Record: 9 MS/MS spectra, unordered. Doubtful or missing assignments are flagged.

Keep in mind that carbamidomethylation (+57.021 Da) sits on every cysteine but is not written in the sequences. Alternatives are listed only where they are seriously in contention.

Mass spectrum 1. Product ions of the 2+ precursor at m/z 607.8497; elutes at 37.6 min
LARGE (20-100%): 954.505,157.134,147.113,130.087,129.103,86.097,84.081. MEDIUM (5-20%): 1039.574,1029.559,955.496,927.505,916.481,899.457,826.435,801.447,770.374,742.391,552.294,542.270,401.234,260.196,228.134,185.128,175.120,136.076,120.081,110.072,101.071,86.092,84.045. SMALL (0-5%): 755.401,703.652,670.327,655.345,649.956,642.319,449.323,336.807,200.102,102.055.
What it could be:
1. ALLDARDAQIK as its M+1 isotope	50%
2. AILDARDAQIK as its M+1 isotope	50%
Labelled peaks, taking the likeliest candidate: imm(L/I) (86.097), a2 (157.134), y1-H2O (129.103), y1 (147.113), imm(K-NH3) (84.081), y1-NH3 (130.087), b9 (954.505), b2 (185.128), imm(Q-NH3) (84.045), y7 (801.447), y2 (260.196), y7(2+) (401.234), imm(Q) (101.071), y9 (1029.559), y8-NH3 (899.457), b8 (826.435), y8 (916.481), b7 (755.401), int(AQ) (200.102)

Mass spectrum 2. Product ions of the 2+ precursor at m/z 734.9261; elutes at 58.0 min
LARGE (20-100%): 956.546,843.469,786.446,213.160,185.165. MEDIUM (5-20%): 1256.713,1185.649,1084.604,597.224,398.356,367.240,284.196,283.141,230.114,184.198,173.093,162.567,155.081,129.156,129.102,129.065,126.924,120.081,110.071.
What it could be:
1. LVATQIGGAEALVAR	90%
Precursor error: -2.2 ppm
Cleavage: one end was not made by the enzyme
Labelled peaks: y9 (843.469), y10 (956.546), b2 (213.160), a2 (185.165), y8 (786.446), y11 (1084.604), int(TQ) (230.114), b3 (284.196), y13 (1256.713), y12 (1185.649), b4-H2O (367.240), int(AT-H2O) (155.081), int(AT) (173.093), int(GA) (129.065)

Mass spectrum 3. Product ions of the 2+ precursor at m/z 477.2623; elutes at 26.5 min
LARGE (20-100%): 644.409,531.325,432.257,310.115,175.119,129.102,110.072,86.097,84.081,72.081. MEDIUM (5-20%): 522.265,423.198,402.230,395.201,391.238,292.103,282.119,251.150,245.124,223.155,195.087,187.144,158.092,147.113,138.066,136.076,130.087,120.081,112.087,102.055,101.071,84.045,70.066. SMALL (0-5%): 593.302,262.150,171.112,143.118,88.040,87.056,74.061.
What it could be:
1. DGHLVAVSR	99%
Precursor error: +1.1 ppm
Cleavage: one end was not made by the enzyme
Labelled peaks: imm(H) (110.072), y5 (531.325), b3 (310.115), y6 (644.409), imm(L/I) (86.097), y4 (432.257), imm(V) (72.081), y1 (175.119), b3-H2O (292.103), b4 (423.198), int(HL) (251.150), y1-NH3 (158.092), y2-NH3 (245.124), int(HL-CO) (223.155), int(GH) (195.087), y7(2+) (391.238), a3 (282.119), imm(R-NH3) (112.087), a4 (395.201), b5 (522.265), b6 (593.302), int(VA-CO) (143.118), y2 (262.150), int(VA) (171.112), a1 (88.040)

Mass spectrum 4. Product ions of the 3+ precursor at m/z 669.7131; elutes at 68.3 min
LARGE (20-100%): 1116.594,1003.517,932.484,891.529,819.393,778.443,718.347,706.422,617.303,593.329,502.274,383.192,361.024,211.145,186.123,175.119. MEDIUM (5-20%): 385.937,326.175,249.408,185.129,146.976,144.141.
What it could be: not identified

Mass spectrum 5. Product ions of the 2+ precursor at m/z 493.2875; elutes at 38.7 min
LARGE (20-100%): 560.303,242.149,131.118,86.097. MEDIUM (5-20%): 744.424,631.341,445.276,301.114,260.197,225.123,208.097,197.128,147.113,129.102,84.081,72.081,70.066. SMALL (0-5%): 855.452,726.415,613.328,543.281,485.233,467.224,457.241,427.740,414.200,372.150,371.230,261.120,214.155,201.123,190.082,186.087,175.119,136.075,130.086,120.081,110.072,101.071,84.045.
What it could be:
1. LQLAN[+0.9840]GQLK	99%
Precursor error: +0.1 ppm
Labelled peaks: imm(L/I) (86.097), b2 (242.149), y5 (560.303), y7 (744.424), y4 (445.276), y6 (631.341), b2-NH3 (225.123), int(N[+0.9840]GQ) (301.114), y2 (260.197), y1-H2O (129.102), imm(K-NH3) (84.081), y1 (147.113), a2 (214.155), int(AN[+0.9840]GQ) (372.150), int(GQ) (186.087), imm(Q-NH3) (84.045), y8-NH3 (855.452), y5-NH3 (543.281), imm(Q) (101.071), int(N[+0.9840]GQL) (414.200), y1-NH3 (130.086), y3-NH3 (371.230)

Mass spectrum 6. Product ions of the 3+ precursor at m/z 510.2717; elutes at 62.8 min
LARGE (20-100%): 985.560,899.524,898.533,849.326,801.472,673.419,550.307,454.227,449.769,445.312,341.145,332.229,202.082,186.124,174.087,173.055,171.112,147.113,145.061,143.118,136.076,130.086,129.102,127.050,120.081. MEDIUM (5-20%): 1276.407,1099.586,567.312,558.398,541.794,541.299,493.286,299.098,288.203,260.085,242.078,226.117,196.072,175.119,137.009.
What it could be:
1. N[+0.9840]GSGINSPQDLIGKK	90%
Precursor error: +2.6 ppm
Labelled peaks: int(GI-CO) (143.118), y8 (898.533), y8(2+) (449.769), a2 (145.061), b2 (173.055), y1-H2O (129.102), int(GK) (186.124), y3 (332.229), y6 (673.419), y1 (147.113), y4 (445.312), y7 (801.472), int(PQD) (341.145), int(GI) (171.112), y1-NH3 (130.086), int(NS) (202.082), int(NS-CO) (174.087), int(PQDL) (454.227), y9 (985.560), y10(2+) (550.307), y9(2+) (493.286), y10-H2O(2+) (541.299), int(PQ) (226.117), int(PQDLI) (567.312), y10-NH3(2+) (541.794), y5 (558.398), b4-H2O (299.098), b3-H2O (242.078), b3 (260.085)

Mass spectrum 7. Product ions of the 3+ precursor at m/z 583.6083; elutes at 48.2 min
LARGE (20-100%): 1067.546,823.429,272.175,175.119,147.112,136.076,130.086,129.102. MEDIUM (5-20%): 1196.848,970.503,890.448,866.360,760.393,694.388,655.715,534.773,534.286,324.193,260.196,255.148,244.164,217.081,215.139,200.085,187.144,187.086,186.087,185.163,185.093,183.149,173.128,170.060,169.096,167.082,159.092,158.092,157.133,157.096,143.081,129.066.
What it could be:
1. YGQMNSPFEYEKVR as its M+1 isotope	90%
Labelled peaks: imm(Y) (136.076), y1 (175.119), y8 (1067.546), y6 (823.429), y5 (694.388), y7 (970.503), y1-NH3 (158.092), y8(2+) (534.286)

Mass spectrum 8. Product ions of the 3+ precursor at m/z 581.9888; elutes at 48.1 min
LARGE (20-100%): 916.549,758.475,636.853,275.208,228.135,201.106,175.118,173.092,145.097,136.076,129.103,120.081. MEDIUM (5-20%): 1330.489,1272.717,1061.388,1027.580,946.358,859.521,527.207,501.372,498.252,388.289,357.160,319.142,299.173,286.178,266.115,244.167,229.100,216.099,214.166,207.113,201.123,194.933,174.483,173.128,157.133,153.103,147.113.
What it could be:
1. TAINAPMQGTAADIIKK as its M+1 isotope	99%
Labelled peaks: a2 (145.097), y1-H2O (129.103), b2 (173.092), y12(2+) (636.853), int(IN) (228.135), y9 (916.549), int(PM-CO) (201.106), y2 (275.208), y7 (758.475), y10-NH3 (1027.580), y12 (1272.717), int(PM) (229.100), y1 (147.113), y4 (501.372), int(PMQ) (357.160), y3 (388.289), int(AIN) (299.173), y8 (859.521), b3 (286.178)

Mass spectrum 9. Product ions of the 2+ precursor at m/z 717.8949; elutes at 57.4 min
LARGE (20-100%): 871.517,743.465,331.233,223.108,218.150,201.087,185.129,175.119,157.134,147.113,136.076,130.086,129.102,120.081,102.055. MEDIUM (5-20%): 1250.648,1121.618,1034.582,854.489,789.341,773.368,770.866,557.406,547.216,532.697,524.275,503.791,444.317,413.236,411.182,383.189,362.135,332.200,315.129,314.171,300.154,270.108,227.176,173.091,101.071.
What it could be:
1. IAESYQGELLLAK	99%
Precursor error: -0.9 ppm
Cleavage: one end was not made by the enzyme
Labelled peaks: b2 (185.129), a2 (157.134), imm(Y) (136.076), y7 (743.465), y1 (147.113), y1-H2O (129.102), y2 (218.150), y1-NH3 (130.086), int(AE) (201.087), y3 (331.233), imm(E) (102.055), y8 (871.517), y8-NH3 (854.489), y10 (1121.618), int(GEL) (300.154), imm(Q) (101.071), y9 (1034.582), y4 (444.317), b4-H2O (383.189), int(QGE) (315.129), b3 (314.171), y5 (557.406), y11 (1250.648), int(LL) (227.176), int(GELL) (413.236), int(AE-CO) (173.091)

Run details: The digesting enzyme was trypsin. Instrument used: Q Exactive. Fragmentation used: HCD.